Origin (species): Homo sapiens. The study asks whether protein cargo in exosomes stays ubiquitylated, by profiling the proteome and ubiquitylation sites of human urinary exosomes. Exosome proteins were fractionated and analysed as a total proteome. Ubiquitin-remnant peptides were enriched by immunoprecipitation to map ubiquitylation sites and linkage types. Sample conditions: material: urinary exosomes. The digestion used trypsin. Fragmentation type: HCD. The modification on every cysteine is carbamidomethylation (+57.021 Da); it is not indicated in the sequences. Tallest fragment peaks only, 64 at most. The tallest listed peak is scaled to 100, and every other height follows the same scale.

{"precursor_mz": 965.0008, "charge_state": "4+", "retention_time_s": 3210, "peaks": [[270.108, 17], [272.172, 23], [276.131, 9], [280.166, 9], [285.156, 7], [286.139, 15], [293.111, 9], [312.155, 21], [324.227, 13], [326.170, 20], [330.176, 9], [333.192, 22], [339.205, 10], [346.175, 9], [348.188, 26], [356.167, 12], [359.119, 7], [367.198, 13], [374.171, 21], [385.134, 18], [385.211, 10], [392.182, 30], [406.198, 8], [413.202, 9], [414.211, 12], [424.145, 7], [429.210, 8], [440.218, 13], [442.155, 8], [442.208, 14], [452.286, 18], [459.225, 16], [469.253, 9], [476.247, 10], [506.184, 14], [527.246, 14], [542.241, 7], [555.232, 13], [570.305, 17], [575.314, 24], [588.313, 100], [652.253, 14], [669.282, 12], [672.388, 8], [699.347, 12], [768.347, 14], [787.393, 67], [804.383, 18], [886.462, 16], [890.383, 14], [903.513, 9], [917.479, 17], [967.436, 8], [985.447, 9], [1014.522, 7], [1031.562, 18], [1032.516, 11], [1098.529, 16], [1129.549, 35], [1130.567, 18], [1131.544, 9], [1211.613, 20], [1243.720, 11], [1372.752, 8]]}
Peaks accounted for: 348.19 (y_4), 476.25 (y_5), 575.31 (y_6), 787.39 (y_8), 886.46 (y_9), 985.45 (b_9), 1098.53 (b_10), 1211.61 (b_11), 330.18 (y_4-H2O), 459.23 (y_5-NH3), 967.44 (b_9-H2O), 1014.52 (b_19-NH3(2+)), 270.11 (PGD internal), 285.16 (GLN internal), 286.14 (DGL internal), 312.16 (VPD internal), 324.23 (LIP internal), 339.21 (QLP internal), 385.13 (PGDD internal), 429.21 (EWL internal), 442.16 (PGDDG internal), 452.29 (PLLQ internal)
What it could be:
  KPMYYTGGSLIPLLQLPGDDGLNVEWLVPDVQGSGK (60%)
Observed mass: 3855.974 Da